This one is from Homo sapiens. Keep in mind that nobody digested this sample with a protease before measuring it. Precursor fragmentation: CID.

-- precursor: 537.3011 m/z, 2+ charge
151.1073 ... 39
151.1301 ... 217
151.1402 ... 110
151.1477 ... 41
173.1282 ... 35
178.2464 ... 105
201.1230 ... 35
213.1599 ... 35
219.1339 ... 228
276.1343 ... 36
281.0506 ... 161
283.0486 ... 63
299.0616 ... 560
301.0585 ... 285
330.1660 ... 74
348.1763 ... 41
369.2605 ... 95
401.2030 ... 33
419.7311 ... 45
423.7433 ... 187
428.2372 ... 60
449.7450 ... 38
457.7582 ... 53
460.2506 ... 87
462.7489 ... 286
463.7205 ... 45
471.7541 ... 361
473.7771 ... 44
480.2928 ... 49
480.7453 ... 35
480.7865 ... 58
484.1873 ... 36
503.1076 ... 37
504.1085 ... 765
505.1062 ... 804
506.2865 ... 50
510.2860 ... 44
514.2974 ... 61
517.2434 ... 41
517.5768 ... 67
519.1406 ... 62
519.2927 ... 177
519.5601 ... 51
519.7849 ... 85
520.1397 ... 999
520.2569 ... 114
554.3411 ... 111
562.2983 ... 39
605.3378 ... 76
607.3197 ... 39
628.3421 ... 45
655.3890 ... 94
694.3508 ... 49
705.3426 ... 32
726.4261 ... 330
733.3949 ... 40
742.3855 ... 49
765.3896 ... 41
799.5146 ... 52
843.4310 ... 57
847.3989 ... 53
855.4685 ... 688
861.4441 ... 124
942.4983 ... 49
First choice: IVRGQTAESL (prob. 0.99)
PTMs: none; Precursor mass error: -0.0 ppm; Bond coverage: 7 of 9; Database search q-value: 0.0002; Protein match: NADPH oxidase 2 (CYBB, P04839); Position in protein: 227-236; Species: Homo sapiens
Explained peaks:
151.1073 ... 39 [?]
151.1301 ... 217 [?]
151.1402 ... 110 [?]
151.1477 ... 41 [?]
173.1282 ... 35 [?]
178.2464 ... 105 [?]
201.1230 ... 35 [y2-H2O]
213.1599 ... 35 [b2]
219.1339 ... 228 [y2]
276.1343 ... 36 [?]
281.0506 ... 161 [?]
283.0486 ... 63 [?]
299.0616 ... 560 [?]
301.0585 ... 285 [?]
330.1660 ... 74 [y3-H2O]
348.1763 ... 41 [y3]
369.2605 ... 95 [b3]
401.2030 ... 33 [y4-H2O]
419.7311 ... 45 [?]
423.7433 ... 187 [?]
428.2372 ... 60 [b8 2+]
449.7450 ... 38 [?]
457.7582 ... 53 [?]
460.2506 ... 87 [?]
462.7489 ... 286 [b9-H2O 2+]
463.7205 ... 45 [?]
471.7541 ... 361 [b9 2+]
473.7771 ... 44 [?]
480.2928 ... 49 [?]
480.7453 ... 35 [?]
480.7865 ... 58 [?]
484.1873 ... 36 [?]
503.1076 ... 37 [?]
504.1085 ... 765 [?]
505.1062 ... 804 [?]
506.2865 ... 50 [?]
510.2860 ... 44 [?]
514.2974 ... 61 [?]
517.2434 ... 41 [?]
517.5768 ... 67 [?]
519.1406 ... 62 [?]
519.2927 ... 177 [?]
519.5601 ... 51 [?]
519.7849 ... 85 [?]
520.1397 ... 999 [?]
520.2569 ... 114 [y5]
554.3411 ... 111 [b5]
562.2983 ... 39 [?]
605.3378 ... 76 [?]
607.3197 ... 39 [?]
628.3421 ... 45 [?]
655.3890 ... 94 [b6]
694.3508 ... 49 [?]
705.3426 ... 32 [y7]
726.4261 ... 330 [b7]
733.3949 ... 40 [?]
742.3855 ... 49 [?]
765.3896 ... 41 [?]
799.5146 ... 52 [?]
843.4310 ... 57 [y8-H2O]
847.3989 ... 53 [?]
855.4685 ... 688 [b8]
861.4441 ... 124 [y8]
942.4983 ... 49 [b9]